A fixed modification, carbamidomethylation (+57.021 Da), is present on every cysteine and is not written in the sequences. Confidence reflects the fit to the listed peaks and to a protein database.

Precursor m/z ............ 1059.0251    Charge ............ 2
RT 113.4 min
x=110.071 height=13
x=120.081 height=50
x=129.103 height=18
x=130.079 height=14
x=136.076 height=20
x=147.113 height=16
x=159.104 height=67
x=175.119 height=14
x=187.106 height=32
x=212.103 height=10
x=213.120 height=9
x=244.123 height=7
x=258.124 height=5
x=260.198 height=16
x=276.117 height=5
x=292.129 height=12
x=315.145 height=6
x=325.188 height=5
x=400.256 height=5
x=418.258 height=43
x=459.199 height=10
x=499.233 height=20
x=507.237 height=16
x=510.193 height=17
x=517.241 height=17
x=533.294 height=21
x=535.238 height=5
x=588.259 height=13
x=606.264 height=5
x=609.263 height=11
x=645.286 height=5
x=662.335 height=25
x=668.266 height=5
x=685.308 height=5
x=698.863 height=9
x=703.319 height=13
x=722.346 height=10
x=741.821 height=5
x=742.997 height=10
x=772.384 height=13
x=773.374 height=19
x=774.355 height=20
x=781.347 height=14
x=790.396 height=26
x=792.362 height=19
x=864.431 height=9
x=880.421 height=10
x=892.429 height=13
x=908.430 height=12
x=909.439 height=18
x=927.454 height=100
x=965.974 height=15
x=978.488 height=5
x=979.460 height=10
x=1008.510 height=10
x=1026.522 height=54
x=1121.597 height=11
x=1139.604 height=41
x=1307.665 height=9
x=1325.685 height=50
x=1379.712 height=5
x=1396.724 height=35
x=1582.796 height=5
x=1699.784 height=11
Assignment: SVFGSGWAWLVHQEDGTLK (confidence 99%)
PTMs: none
Theoretical neutral mass: 2116.0378 Da
Error: -1.0 ppm
Observed mass: 2116.036 Da
Peptide ends: one end was not made by the enzyme
Residues whose order the peaks leave open: S1-V2, G4-G6, G16-T17
Assigned peaks:
x=110.071 height=13 ann=Imm-H
x=120.081 height=50 ann=Imm-F
x=129.103 height=18 ann=y1-H2O
x=130.079 height=14 ann=n/a
x=136.076 height=20 ann=n/a
x=147.113 height=16 ann=y1
x=159.104 height=67 ann=n/a
x=175.119 height=14 ann=n/a
x=187.106 height=32 ann=b2
x=212.103 height=10 ann=n/a
x=213.120 height=9 ann=n/a
x=244.123 height=7 ann=n/a
x=258.124 height=5 ann=WA internal
x=260.198 height=16 ann=y2
x=276.117 height=5 ann=n/a
x=292.129 height=12 ann=FGS internal
x=315.145 height=6 ann=GWA internal
x=325.188 height=5 ann=n/a
x=400.256 height=5 ann=y4-H2O
x=418.258 height=43 ann=n/a
x=459.199 height=10 ann=n/a
x=499.233 height=20 ann=n/a
x=507.237 height=16 ann=n/a
x=510.193 height=17 ann=HQED internal
x=517.241 height=17 ann=b6-H2O
x=533.294 height=21 ann=y5
x=535.238 height=5 ann=n/a
x=588.259 height=13 ann=n/a
x=606.264 height=5 ann=n/a
x=609.263 height=11 ann=n/a
x=645.286 height=5 ann=n/a
x=662.335 height=25 ann=y6
x=668.266 height=5 ann=n/a
x=685.308 height=5 ann=n/a
x=698.863 height=9 ann=y12(2+)
x=703.319 height=13 ann=b7-H2O
x=722.346 height=10 ann=n/a
x=741.821 height=5 ann=n/a
x=742.997 height=10 ann=n/a
x=772.384 height=13 ann=y7-H2O
x=773.374 height=19 ann=y7-NH3
x=774.355 height=20 ann=b8-H2O
x=781.347 height=14 ann=n/a
x=790.396 height=26 ann=y7
x=792.362 height=19 ann=b8
x=864.431 height=9 ann=n/a
x=880.421 height=10 ann=n/a
x=892.429 height=13 ann=y16(2+)
x=908.430 height=12 ann=n/a
x=909.439 height=18 ann=y8-H2O
x=927.454 height=100 ann=y8
x=965.974 height=15 ann=y17(2+)
x=978.488 height=5 ann=n/a
x=979.460 height=10 ann=n/a
x=1008.510 height=10 ann=y9-H2O
x=1026.522 height=54 ann=y9
x=1121.597 height=11 ann=y10-H2O
x=1139.604 height=41 ann=y10
x=1307.665 height=9 ann=y11-H2O
x=1325.685 height=50 ann=y11
x=1379.712 height=5 ann=y12-NH3
x=1396.724 height=35 ann=y12
x=1582.796 height=5 ann=y13
x=1699.784 height=11 ann=b15

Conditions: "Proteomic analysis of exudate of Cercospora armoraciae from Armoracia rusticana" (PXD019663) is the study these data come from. This one is from Cercospora armoraciae. Sample details: material: hyphal exudate droplets; medium: potato dextrose agar; time: 20 days growth. Cleavage enzyme: trypsin. Which instrument? Orbitrap Fusion Lumos.